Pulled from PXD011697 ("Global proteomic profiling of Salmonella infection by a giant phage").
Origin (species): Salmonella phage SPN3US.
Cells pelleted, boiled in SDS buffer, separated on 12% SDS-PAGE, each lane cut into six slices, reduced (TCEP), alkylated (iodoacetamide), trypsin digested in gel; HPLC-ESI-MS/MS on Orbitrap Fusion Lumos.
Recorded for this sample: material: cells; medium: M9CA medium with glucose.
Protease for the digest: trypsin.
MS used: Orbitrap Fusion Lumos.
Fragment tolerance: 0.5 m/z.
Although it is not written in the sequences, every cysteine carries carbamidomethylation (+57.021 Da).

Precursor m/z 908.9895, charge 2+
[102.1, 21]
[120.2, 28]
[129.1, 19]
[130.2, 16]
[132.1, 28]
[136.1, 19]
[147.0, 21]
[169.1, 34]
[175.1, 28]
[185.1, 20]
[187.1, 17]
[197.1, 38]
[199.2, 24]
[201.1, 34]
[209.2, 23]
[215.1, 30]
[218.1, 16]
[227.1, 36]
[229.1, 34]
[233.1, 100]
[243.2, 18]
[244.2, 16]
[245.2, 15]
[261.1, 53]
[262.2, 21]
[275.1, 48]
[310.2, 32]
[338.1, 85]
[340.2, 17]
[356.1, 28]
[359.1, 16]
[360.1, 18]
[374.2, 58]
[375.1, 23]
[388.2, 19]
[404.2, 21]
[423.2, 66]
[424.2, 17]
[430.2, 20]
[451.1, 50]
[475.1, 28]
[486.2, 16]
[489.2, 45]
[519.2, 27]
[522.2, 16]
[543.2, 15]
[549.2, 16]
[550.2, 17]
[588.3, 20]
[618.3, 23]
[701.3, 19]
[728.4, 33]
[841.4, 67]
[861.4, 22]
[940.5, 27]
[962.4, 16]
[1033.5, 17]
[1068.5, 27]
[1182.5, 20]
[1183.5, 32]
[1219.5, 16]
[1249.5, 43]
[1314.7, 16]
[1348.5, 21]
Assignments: 147.0 [y1 +K], 218.1 [y2 +A], 275.1 [y3 +G], 388.2 [y4 +L], 489.2 [y5 +T], 588.3 [y6 +V], 701.3 [y7 +L], 962.4 [y9 +NF], 1033.5 [y10 +A], 1249.5 [y12 +DT], 227.1 [b2 +EP], 356.1 [b3 +E], 129.1 [y1-H2O], 209.2 [b2-H2O], 338.1 [b3-H2O], 451.1 [b4-H2O], 550.2 [b5-H2O], 102.1 [a1], 199.2 [a2], 120.2 [immonium F]
Peptide candidates:
1) EPEIVDTANFLVTLGAK 99%
Modifications: none
Chemical formula: C82H133N19O27
Theoretical neutral mass: 1815.9618 Da
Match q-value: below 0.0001
Neutral mass: 1815.964 Da